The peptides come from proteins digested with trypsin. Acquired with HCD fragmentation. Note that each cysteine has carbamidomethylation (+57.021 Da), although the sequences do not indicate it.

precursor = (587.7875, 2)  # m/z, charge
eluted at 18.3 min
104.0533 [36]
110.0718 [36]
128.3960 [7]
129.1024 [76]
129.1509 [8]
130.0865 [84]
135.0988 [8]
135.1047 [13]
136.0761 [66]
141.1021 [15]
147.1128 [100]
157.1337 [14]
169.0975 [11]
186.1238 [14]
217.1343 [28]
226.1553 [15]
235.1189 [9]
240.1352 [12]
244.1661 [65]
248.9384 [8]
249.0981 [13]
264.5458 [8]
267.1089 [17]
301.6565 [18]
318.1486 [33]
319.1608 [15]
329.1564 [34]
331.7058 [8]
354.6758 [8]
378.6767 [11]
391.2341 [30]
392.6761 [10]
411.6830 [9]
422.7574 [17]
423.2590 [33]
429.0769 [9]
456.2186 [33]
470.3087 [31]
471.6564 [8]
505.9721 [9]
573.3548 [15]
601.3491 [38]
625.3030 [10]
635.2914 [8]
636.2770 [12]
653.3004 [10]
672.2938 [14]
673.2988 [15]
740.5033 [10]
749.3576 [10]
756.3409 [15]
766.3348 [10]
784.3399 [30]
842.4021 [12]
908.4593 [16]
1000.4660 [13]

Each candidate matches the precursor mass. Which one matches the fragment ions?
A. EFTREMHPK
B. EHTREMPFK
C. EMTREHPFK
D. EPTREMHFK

B

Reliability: 90%
Fragment annotation: 147.1128 = y1, 130.0865 = y1-NH3, 129.1024 = y1-H2O, 110.0718 = Imm-H, 104.0533 = Imm-M, 318.1486 = b5-H2O 2+, 391.2341 = y3, 784.3399 = b6, 267.1089 = b2, 908.4593 = y7, 756.3409 = a6, 249.0981 = b2-H2O, 636.2770 = b5-NH3, 653.3004 = b5, 766.3348 = b6-H2O, 625.3030 = a5, 392.6761 = b6 2+, 635.2914 = b5-H2O